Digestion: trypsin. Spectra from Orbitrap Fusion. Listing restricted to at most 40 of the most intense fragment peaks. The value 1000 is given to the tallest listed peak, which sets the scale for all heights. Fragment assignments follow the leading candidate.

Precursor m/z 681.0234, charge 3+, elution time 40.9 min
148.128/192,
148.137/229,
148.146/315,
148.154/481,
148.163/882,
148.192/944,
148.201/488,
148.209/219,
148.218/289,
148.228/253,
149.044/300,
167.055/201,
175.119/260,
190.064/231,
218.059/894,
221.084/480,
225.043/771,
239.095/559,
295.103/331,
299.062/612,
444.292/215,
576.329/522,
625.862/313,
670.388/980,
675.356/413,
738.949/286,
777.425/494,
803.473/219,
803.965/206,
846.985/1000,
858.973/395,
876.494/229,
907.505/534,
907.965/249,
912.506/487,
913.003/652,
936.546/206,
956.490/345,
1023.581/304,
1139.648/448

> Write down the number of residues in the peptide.
Residue count: 18.

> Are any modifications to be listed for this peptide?
Yes, it is modified: carbamidomethylation on C2.

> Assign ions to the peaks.
175.119 [y1] | 444.292 [y4] | 670.388 [y6] | 576.329 [y10(2+)] | 625.862 [y11(2+)] | 738.949 [y13(2+)] | 803.473 [y14(2+)] | 846.985 [y15(2+)] | 912.506 [y16(2+)] | 218.059 [b2] | 190.064 [a2] | 913.003 [y16(2+) iso1]

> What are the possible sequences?
1. GC[+57.0215]MSELLVPLRDPELGVR [very strong]

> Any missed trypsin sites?
Yes, 1; the enzyme did not cut after R11.

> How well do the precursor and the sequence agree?
Compared with the calculated m/z (681.0238), the error amounts to -0.6 ppm.